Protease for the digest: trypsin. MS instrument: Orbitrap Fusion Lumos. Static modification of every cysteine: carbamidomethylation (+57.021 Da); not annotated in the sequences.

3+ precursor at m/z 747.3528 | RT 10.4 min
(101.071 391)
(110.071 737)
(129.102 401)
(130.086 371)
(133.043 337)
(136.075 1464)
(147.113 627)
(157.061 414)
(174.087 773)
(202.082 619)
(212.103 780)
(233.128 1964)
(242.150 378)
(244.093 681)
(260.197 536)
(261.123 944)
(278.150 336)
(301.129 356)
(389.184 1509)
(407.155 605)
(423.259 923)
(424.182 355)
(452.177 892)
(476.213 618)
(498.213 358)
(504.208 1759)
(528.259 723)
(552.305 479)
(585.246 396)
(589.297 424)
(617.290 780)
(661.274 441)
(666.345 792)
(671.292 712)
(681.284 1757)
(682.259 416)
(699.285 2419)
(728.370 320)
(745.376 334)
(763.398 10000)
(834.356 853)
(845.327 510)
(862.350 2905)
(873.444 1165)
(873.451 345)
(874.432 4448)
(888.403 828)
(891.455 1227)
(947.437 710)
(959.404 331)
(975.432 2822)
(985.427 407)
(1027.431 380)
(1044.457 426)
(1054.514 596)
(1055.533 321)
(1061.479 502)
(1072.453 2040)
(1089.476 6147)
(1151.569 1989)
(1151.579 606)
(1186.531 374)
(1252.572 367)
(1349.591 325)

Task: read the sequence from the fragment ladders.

The neutral mass calculated from the precursor m/z 747.3528 and charge 3+ is 2239.037 Da.

From a start of water plus a proton (19.018), the y ions read from the C-terminal end:
y1 147.113: +128.095 = K
y2 260.197: +113.084 = L/I
y3 423.259: +163.062 = Y
y4 552.305: +129.046 = E
y5 666.345: +114.040 = N
y6 763.398: +97.053 = P
y7 891.455: +128.057 = Q
y8 1054.514: +163.059 = Y
y9 1151.569: +97.055 = P
Whole peptide (MH+) minus the last y ion: 1088.47 = a gap, left open

b series | from N-terminus | start H+ (1.007):
b2 202.082: +201.075 = tentatively N + S, order unknown
b? 699.285: +497.203 = a gap, left open
b? 862.350: +163.065 = Y
b? 975.432: +113.082 = L/I
b? 1089.476: +114.044 = N
b? 1186.531: +97.055 = P
b? 1349.591: +163.060 = Y

That gives <201.075><497.203>YLNPYQPNEYLK; these steps do not settle the rest. L stands for leucine or isoleucine, which have the same mass.

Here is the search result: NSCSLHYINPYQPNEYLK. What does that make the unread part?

201.075 Da is NS, whose residues add up to 201.075.
497.203 Da is C[+57.0215]SLH, whose residues add up to 497.206.
The peptide's calculated mass is 2239.037 Da.

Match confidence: 0.99
Fragment matches:
763.398: y6
1089.476: b9
874.432: y7-NH3
862.350: b7
975.432: b8
699.285: b6
1072.453: b9-NH3
1151.569: y9
233.128: int PY-CO
504.208: int PNEY
389.184: int PYQ
136.075: immonium Y
891.455: y7
873.444: y7-H2O
261.123: int PY
423.259: y3
834.356: a7
666.345: y5
212.103: int NP
617.290: int PNEYL
174.087: a2
110.071: immonium H
528.259: int HYIN
671.292: a6
947.437: a8
244.093: int NE
147.113: y1
202.082: b2
407.155: int NEY
1054.514: y8
260.197: y2
845.327: b7-NH3
1061.479: a9
552.305: y4
682.259: b6-NH3
129.102: y1-H2O
101.071: immonium Q
1186.531: b10
130.086: y1-NH3
498.213: int CSLH
301.129: int HY
133.043: immonium C(cam)
1349.591: b11